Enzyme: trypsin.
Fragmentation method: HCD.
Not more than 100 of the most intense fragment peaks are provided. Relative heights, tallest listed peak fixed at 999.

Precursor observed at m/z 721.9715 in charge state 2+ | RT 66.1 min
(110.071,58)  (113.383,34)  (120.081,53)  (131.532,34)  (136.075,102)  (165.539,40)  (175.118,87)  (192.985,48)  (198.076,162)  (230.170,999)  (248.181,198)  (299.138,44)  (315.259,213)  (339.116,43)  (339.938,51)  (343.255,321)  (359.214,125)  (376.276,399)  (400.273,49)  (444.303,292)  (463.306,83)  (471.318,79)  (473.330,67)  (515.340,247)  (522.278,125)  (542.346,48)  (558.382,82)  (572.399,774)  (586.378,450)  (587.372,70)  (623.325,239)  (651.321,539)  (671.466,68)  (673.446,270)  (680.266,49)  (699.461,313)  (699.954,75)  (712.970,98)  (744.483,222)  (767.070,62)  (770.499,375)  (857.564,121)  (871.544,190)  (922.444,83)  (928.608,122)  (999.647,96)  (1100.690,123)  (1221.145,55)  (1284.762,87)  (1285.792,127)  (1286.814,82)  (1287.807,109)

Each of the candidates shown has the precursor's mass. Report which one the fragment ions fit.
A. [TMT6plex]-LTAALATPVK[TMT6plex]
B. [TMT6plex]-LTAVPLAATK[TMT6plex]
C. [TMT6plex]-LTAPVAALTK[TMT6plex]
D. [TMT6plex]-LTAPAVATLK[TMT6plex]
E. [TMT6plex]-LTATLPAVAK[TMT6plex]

Option A. Matched b and y ion counts: 15 for A, 7 for B, 7 for C, 7 for D and 7 for E.

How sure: secure, 99%
Assigned peaks: 376.28 is y1 +K[TMT6plex]; 572.40 is y3 +PV; 673.45 is y4 +T; 744.48 is y5 +A; 857.56 is y6 +L; 928.61 is y7 +A; 999.65 is y8 +A; 1100.69 is y9 +T; 343.26 is b1 +[TMT6plex]-L; 444.30 is b2 +T; 515.34 is b3 +A; 586.38 is b4 +A; 699.46 is b5 +L; 770.50 is b6 +A; 871.54 is b7 +T; 315.26 is a1; 558.38 is a4; 671.47 is a5; 712.97 is precursor-H2O++; 230.17 is whole tag